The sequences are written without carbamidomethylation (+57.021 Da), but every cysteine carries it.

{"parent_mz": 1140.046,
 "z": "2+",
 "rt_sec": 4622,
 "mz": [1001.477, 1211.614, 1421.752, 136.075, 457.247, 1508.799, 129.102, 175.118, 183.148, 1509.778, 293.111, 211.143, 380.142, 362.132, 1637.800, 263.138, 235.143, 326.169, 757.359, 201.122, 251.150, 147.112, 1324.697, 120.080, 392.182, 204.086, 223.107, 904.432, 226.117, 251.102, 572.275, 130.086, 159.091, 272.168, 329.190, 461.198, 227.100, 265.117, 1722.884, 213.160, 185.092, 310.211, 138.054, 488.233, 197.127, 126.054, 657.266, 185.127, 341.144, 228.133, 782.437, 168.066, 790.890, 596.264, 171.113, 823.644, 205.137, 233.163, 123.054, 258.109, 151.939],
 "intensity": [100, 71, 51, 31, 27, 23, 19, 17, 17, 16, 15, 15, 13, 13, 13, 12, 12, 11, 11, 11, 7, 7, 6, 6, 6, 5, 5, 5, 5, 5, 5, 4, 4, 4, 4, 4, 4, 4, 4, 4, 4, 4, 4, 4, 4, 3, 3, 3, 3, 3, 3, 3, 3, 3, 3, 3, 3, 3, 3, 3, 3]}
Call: VYESYESPLPIPFGQDQGPR
Probability: 0.99
Not ruled out: none found
Modifications: none | Elemental formula: C104H151N25O33 | Calculated monoisotopic mass: 2278.0906 Da | Bond coverage: 15 of 19 | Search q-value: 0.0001 | Protein match: tRNA-splicing endonuclease subunit Sen2 (Tsen2, Q6P7W5) | Organism: Mus musculus | Measured neutral mass: 2278.077 Da | Order not shown by the fragments: V1-Y2, S4-Y5, P10-I11, G14-Q15
Explained peaks: 175.118 -> y1 | 272.168 -> y2 | 329.190 -> y3 | 457.247 -> y4 | 572.275 -> y5 | 757.359 -> y7 | 904.432 -> y8 | 1001.477 -> y9 | 1211.614 -> y11 | 1324.697 -> y12 | 1421.752 -> y13 | 1508.799 -> y14 | 1637.800 -> y15 | 263.138 -> b2 | 392.182 -> b3 | 461.198 -> b4-H2O | 235.143 -> a2 | 183.148 -> PL-CO internal | 185.092 -> SP internal | 211.143 -> PL internal | 223.107 -> SY-CO internal | 251.102 -> SY internal | 265.117 -> YE-CO internal | 293.111 -> YE internal | 362.132 -> YES-H2O internal | 380.142 -> YES internal | 120.080 -> immonium F | 136.075 -> immonium Y

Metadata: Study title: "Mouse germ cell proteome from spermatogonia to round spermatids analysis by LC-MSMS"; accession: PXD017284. The sample comes from Mus musculus. Experimental condition: material: male germ cells; fraction: fraction 3. Proteins were subjected to digestion with trypsin. The mass spectrometer used was Q Exactive HF, with HCD as the fragmentation method.